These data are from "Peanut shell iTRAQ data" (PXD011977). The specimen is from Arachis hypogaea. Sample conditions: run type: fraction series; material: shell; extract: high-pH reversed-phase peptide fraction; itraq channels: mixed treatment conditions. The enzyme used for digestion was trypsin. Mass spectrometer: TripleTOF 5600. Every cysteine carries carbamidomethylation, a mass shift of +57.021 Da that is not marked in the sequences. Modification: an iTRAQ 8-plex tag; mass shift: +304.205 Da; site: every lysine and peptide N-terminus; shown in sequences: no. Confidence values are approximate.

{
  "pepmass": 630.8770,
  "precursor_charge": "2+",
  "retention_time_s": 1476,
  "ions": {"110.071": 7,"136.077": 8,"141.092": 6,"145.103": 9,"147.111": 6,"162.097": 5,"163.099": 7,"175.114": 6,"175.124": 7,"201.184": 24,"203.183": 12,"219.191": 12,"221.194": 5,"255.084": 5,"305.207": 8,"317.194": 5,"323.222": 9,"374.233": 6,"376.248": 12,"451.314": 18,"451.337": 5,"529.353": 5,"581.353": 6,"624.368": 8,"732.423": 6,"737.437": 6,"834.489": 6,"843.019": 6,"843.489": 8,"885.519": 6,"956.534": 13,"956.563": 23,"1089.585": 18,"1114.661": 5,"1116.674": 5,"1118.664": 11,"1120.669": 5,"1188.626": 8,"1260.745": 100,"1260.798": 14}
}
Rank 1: AQVEQLLR
Conf.: low
Other possibilities: AQVEQLIR [low]
I/L variants: identical fragment masses.
Neutral mass: 1259.739 Da
Labelled peaks for the first candidate:
956.534 → b6-NH3
376.248 → b1
732.423 → b4
885.519 → y7
529.353 → y4